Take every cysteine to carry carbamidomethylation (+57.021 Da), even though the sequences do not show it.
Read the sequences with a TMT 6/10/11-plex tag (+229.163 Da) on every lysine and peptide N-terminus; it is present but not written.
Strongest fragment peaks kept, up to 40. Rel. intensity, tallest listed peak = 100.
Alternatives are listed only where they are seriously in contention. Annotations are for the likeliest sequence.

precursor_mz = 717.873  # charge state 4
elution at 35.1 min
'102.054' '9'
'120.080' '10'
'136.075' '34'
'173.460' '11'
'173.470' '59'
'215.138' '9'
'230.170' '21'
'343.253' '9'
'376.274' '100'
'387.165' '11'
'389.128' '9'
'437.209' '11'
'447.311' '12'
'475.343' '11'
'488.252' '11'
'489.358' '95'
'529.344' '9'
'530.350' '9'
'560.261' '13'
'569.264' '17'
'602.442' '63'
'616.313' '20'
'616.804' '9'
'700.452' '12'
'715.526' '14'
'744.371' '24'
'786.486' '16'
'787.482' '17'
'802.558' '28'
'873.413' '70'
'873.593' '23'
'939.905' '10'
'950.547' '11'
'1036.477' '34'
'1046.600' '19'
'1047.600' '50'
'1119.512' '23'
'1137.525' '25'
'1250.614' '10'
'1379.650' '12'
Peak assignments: 376.274 = y1 +K; 489.358 = y2 +L; 602.442 = y3 +L; 715.526 = y4 +L; 802.558 = y5 +S; 873.593 = y6 +A; 488.252 = b2 +EE; 616.313 = b3 +Q; 744.371 = b4 +Q; 873.413 = b5 +E; 1036.477 = b6 +Y; 1137.525 = b7 +T; 1250.614 = b8 +L; 1379.650 = b9 +E; 1119.512 = b7-H2O; 215.138 = internal TL; 389.128 = internal TGDD; 102.054 = imm(E); 136.075 = imm(Y); 230.170 = intact tag
Candidate peptides: {"EEQQEYTLEETGDDVASLLLK": "confident, 99%"}
Elemental formula: C119[13C]8H204N26[15N]2O46; Monoisotopic mass: 2867.4694 Da; Intensity explained: 66%; Bond coverage: 14 of 20; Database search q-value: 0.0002; Organism: Chaetomium thermophilum; Order not shown by the fragments: E1-E2, E10-V15

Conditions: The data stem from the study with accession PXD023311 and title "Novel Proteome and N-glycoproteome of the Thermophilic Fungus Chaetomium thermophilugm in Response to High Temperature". Sample: Thermochaetoides thermophila. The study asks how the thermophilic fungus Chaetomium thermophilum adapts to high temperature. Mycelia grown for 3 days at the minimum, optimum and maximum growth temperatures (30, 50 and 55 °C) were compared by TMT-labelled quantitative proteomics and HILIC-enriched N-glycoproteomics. Recorded for this sample: strain: CGMCC 3.17990; material: mycelium; medium: CCM medium; time: 3 days growth; temperature: 30, 50 and 55 °C mixed in one TMT set; fraction: 3. The protease used was trypsin. The instrument in this experiment was Q Exactive Plus; ions were fragmented by HCD.